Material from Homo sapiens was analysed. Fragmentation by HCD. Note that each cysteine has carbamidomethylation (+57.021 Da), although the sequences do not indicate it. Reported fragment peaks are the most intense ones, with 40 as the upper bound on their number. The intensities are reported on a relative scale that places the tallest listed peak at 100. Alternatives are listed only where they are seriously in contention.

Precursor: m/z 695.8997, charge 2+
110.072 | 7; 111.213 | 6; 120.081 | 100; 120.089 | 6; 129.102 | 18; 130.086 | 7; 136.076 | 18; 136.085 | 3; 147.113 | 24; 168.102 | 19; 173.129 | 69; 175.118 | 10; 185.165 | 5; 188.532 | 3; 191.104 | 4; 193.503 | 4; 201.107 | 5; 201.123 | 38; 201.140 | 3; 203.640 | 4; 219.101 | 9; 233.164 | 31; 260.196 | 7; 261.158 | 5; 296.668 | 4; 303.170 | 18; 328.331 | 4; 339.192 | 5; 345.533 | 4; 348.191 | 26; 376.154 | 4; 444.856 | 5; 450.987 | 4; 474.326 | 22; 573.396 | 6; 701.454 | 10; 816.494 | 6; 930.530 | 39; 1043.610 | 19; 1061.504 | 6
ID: SLFLNDQVTLLK, 99%
Backbone bonds with an ion: 8 of 11 | Taxon: Homo sapiens | Order not fixed by the main ion series: S1-L2, N5-D6, T9-L10
Assignments:
* 120.081 = immonium F
* 173.129 = a2
* 930.530 = y8
* 201.123 = b2
* 233.164 = int. LF-CO
* 348.191 = b3
* 147.113 = y1
* 474.326 = y4
* 1043.610 = y9
* 129.102 = y1-H2O
* 701.454 = y6
* 260.196 = y2
* 130.086 = y1-NH3
* 573.396 = y5
* 261.158 = int. LF